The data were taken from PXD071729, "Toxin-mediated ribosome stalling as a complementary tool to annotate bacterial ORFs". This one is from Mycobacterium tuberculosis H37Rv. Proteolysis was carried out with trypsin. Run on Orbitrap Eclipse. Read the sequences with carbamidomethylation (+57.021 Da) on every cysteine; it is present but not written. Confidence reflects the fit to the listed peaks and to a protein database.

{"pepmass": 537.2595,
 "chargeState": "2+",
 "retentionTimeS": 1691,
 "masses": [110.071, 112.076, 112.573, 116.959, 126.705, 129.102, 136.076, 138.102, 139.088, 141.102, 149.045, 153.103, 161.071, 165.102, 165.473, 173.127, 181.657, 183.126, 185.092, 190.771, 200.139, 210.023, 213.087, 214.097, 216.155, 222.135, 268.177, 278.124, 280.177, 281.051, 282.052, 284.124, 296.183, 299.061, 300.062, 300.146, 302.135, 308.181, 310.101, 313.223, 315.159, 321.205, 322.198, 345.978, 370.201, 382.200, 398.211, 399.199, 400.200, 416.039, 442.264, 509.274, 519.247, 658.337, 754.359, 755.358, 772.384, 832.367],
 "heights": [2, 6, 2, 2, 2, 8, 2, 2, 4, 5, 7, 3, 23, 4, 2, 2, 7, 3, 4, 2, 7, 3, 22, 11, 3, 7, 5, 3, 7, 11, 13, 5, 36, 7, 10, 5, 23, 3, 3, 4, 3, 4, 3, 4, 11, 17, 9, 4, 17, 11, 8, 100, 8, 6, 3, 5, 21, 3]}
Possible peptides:
1. AKIESENPDA	99%
Modifications: none | Theoretical neutral mass: 1072.5037 Da | Matched intensity: 15% | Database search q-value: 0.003 | Protein match: Meromycolate extension acyl carrier protein (acpM, P9WQF3) | Residues: 93-102 | Neutral mass: 1072.504 Da | Cleavage: one end was not made by the enzyme | Residues whose order the peaks leave open: A1-K2, S5-E6, P8-A10
Interpreted peaks: 200.139: b2, 284.124: y3-H2O, 302.135: y3, 313.223: b3, 442.264: b4, 658.337: b6, 755.358: b7-NH3, 772.384: b7